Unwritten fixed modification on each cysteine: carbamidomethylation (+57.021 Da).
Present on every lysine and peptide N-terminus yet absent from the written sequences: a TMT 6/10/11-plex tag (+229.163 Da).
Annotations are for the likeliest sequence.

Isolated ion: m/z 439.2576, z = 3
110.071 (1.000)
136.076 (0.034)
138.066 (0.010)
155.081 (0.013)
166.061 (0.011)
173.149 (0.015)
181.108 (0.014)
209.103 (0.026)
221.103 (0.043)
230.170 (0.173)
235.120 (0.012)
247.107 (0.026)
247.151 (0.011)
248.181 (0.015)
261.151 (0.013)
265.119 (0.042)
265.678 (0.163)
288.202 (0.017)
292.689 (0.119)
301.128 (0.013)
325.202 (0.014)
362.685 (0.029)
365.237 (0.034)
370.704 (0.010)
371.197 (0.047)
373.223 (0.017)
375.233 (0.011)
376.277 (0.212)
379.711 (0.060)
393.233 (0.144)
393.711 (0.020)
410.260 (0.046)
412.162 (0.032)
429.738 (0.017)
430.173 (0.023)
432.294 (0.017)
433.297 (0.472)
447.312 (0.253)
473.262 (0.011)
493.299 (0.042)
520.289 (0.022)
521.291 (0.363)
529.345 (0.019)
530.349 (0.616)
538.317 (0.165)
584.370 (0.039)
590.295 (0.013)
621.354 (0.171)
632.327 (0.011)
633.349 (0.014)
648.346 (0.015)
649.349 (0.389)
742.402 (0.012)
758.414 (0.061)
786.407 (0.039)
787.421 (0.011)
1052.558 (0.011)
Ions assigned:
mz,ion
376.277,y1 +K
433.297,y2 +G
530.349,y3 +P
265.678,y3^2
393.233,b1 +Y
521.291,b2 +Q
649.349,b3 +Q
786.407,b4 +H
393.711,b4^2
632.327,b3-NH3
365.237,a1
493.299,a2
621.354,a3
758.414,a4
155.081,int. PG
235.120,int. HP
110.071,imm. H
136.076,imm. Y
230.170,intact tag
Peptide matches:
  YQQHPGK | 98%
Mods: only the fixed ones
Matched intensity: 76%
Cleavages seen: 6 of 6
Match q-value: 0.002
Precursor neutral mass: 1314.751 Da
Residues whose order the peaks leave open: none

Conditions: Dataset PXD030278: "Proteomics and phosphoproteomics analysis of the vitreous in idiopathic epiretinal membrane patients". The sample material stems from Homo sapiens. Vitreous lysed with protease and phosphatase inhibitors, acetone-precipitated, trypsin-digested, TMT-labelled, high-pH RP fractionated into 9 fractions, IMAC phosphopeptide enrichment; nanoLC-MS/MS on Orbitrap Exploris 480 with FAIMS, DDA HCD. The sample: material: vitreous humor. The digest was prepared with trypsin. Run on Orbitrap Exploris 480, fragmented with HCD.